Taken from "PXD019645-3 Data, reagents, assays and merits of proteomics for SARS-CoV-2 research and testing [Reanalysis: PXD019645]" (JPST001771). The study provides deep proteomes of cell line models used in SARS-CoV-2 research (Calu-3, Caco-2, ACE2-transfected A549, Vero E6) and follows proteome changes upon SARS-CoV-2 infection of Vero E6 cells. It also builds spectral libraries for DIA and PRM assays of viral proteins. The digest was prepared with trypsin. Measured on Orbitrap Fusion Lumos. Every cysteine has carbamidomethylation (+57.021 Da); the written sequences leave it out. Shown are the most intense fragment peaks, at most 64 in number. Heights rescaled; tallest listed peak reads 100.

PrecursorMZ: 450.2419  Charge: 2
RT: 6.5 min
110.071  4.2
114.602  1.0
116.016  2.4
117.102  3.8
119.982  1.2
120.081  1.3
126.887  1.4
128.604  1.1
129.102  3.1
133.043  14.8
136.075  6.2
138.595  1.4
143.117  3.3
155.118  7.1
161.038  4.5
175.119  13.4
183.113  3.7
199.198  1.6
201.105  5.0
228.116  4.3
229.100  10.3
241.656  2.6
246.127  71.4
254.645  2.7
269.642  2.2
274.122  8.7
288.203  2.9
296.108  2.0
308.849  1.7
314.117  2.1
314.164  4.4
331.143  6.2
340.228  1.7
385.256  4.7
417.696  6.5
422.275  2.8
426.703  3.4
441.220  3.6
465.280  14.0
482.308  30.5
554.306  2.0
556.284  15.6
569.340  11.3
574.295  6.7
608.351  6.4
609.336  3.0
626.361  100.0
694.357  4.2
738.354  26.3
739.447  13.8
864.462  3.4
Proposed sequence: CLSPGLPR 0.65; CLSGPLPR 0.25
Measured neutral mass: 898.469 Da
Ions assigned for the first candidate:
* 133.043 = a1
* 175.119 = y1
* 246.127 = a2
* 274.122 = b2
* 385.256 = y3
* 608.351 = y6-18
* 609.336 = y6-17
* 626.361 = y6
* 739.447 = y7